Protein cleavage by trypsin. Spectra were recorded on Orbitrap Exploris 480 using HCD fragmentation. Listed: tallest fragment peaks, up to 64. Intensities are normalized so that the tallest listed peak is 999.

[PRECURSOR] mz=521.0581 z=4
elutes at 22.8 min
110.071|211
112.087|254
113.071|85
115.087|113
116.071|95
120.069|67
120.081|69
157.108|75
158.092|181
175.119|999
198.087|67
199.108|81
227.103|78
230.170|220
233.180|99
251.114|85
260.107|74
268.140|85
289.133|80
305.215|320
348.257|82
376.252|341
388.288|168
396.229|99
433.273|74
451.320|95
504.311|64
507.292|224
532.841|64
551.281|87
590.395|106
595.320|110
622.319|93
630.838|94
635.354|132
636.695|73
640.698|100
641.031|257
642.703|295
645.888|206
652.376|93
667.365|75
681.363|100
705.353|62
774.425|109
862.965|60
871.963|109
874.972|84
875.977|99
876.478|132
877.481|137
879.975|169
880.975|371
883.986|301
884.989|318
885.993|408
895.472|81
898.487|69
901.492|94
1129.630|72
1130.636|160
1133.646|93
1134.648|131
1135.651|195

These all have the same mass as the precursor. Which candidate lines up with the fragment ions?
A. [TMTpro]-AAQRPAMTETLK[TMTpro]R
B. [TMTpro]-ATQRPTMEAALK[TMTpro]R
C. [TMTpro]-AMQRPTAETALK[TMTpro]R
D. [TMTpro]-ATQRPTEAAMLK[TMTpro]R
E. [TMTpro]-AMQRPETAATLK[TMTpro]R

[TMTpro]-AMQRPETAATLK[TMTpro]R (E). The matched b and y ions number 4 for A, 3 for B, 8 for C, 3 for D and 10 for E.

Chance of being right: 99%
Peak annotations: 175.119: y1, 532.841: y7^2+, 645.888: y9^2+, 376.252: b1, 507.292: b2, 635.354: b3, 396.229: b4^2+, 595.320: b8^2+, 630.838: b9^2+, 681.363: b10^2+, 157.108: y1-H2O, 158.092: y1-NH3, 590.395: y2-NH3, 774.425: b4-NH3, 622.319: b9-NH3^2+, 348.257: a1, 112.087: imm(R-NH3), 305.215: cleaved tag